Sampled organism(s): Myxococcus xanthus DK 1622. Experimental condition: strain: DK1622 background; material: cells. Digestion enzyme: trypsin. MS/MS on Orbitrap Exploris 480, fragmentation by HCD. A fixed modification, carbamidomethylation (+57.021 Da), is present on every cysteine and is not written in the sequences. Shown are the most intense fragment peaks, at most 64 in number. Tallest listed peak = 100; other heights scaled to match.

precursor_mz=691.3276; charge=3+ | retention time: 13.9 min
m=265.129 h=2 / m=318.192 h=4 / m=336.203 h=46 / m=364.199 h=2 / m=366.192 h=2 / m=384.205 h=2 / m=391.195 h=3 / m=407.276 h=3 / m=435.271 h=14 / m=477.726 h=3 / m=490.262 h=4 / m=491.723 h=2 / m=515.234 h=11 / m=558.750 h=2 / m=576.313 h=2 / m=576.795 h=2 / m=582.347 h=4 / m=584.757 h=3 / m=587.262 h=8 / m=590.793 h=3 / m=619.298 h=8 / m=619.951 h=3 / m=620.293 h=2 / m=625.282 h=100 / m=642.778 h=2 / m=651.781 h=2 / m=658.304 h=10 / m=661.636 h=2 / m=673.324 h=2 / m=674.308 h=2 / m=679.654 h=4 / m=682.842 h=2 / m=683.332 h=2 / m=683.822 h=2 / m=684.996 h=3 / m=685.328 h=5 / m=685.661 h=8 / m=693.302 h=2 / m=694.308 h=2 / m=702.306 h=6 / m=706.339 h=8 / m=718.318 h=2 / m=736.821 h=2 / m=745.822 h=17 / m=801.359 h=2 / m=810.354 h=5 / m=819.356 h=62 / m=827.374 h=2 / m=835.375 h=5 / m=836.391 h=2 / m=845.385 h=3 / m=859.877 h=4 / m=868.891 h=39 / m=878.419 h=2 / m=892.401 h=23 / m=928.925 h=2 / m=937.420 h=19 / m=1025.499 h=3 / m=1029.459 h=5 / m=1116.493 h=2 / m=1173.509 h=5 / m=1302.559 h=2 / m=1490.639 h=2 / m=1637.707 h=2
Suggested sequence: VVHVFSTEGSHGESEVSER (confidence 0.99)
Modified residues: none | Chemical formula: C87H134N26O33 | Mass error: +0.1 ppm | Explained intensity: 87% | Bond coverage: 15 of 18 | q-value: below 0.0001 | Protein's organism: Myxococcus xanthus | Precursor neutral mass: 2070.961 Da | Order taken from the database: S14-E15, S17-R19
Matched peaks: {"y17 3+": 625.282, "y15 2+": 819.356, "b3": 336.203, "y16 2+": 868.891, "y8": 892.401, "y17 2+": 937.420, "y14 2+": 745.822, "b4": 435.271, "y9 2+": 515.234, "y18 3+": 658.304, "precursor-H2O 3+ isotope": 685.661, "y6": 706.339, "y11 2+": 587.262, "y13 2+": 702.306, "y15-H2O 2+": 810.354, "y11": 1173.509, "precursor-H2O 3+": 685.328, "y9": 1029.459, "y7": 835.375, "b3-H2O": 318.192, "y4": 490.262, "y16-H2O 2+": 859.877, "y3": 391.195, "a4": 407.276, "b10-H2O": 1025.499, "b11 2+": 590.793, "y14": 1490.639, "y12 2+": 651.781, "b13 2+": 683.822, "y10 2+": 558.750, "y10": 1116.493, "y12": 1302.559, "y15": 1637.707, "y13-H2O 2+": 693.302, "HVF internal": 384.205, "y12-H2O 2+": 642.778, "y14-H2O 2+": 736.821}